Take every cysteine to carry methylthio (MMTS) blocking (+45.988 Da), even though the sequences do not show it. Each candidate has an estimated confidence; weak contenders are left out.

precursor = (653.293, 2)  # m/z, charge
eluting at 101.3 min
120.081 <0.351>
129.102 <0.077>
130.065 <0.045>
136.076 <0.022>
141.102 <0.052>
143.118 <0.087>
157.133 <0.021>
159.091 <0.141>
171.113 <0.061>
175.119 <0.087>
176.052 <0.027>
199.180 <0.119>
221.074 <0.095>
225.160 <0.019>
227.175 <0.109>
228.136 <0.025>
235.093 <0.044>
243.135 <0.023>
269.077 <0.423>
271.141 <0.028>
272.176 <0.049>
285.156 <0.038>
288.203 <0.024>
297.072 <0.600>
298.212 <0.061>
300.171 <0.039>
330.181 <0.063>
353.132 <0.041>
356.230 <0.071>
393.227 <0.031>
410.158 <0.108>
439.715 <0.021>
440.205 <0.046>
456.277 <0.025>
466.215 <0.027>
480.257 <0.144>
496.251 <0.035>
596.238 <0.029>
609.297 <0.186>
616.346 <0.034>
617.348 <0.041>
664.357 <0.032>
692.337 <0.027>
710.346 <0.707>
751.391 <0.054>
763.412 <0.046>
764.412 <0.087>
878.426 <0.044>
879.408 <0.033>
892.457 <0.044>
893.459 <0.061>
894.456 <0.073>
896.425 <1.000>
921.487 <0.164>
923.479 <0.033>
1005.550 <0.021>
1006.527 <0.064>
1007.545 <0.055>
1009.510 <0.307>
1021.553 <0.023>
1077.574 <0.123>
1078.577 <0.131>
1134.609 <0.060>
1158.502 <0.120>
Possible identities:
* FCIWTESAFR (prob. 99%)
Elemental formula: C60H84N14O15S2
Calculated mass: 1304.5682 Da
Matched intensity: 65%
Cleavages seen: 8 of 9
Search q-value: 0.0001
Peaks accounted for: 175.119 [y1], 393.227 [y3], 480.257 [y4], 609.297 [y5], 710.346 [y6], 896.425 [y7], 1009.510 [y8], 1158.502 [y9], 297.072 [b2], 410.158 [b3], 596.238 [b4], 692.337 [y6-H2O], 879.408 [y7-NH3], 439.715 [y7-H2O^2+], 440.205 [y7-NH3^2+], 496.251 [y8-H2O^2+], 269.077 [a2], 272.176 [int IW-CO], 300.171 [int IW], 120.081 [F immonium], 159.091 [W immonium]

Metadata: Organism of origin: Rattus norvegicus. Conditions of this sample: strain: BXH6 recombinant inbred; material: liver; genotype: Tuft1 nonsense mutant. Cleavage enzyme: trypsin. Data were collected with HCD fragmentation on Orbitrap Exploris 480.